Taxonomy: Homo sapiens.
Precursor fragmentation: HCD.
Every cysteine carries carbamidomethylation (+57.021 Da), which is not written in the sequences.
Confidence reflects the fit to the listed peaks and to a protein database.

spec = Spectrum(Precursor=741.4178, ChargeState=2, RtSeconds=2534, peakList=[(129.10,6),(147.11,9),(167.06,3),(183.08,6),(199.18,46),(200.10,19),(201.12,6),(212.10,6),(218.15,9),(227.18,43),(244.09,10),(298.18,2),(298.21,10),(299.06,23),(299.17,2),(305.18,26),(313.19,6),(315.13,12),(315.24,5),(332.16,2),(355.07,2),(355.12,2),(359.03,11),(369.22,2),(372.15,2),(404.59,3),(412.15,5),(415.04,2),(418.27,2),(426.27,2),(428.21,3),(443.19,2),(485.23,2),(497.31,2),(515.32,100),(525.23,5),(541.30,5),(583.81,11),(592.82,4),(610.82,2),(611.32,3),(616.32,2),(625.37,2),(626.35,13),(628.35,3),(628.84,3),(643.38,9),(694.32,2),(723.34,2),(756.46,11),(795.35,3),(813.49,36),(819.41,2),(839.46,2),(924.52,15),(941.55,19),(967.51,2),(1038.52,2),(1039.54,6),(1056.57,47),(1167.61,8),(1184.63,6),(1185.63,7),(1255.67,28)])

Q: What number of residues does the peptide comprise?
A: The peptide has 14 residues.

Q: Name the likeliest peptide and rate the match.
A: LLAQDQGLQPLSAK (firm, 99%)

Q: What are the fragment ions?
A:
515.32 y5
1056.57 y10
199.18 a2
227.18 b2
813.49 y8
1255.67 y12
305.18 y3
941.55 y9
200.10 int(AQ)
924.52 y9-17
626.35 y6-17
315.13 int(AQD)
583.81 y11-18(2+)
756.46 y7
244.09 int(QD)
298.21 b3
643.38 y6
147.11 y1
218.15 y2
1167.61 y11-17
1185.63 y11 M+1
129.10 y1-18
1184.63 y11
201.12 y2-17
313.19 int(LAQ)
1039.54 y10-17
541.30 b5
592.82 y11(2+)
628.35 y12(2+)
428.21 int(LAQD)
299.17 int(QGL)
497.31 y5-18
426.27 b4
839.46 b8
369.22 int(PLSA)
625.37 y6-18
443.19 int(AQDQ)
372.15 int(QDQ)
418.27 y4

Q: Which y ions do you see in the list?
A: y1, y2, y3, y4, y5, y6, y7, y8, y9, y10, y11 and y12.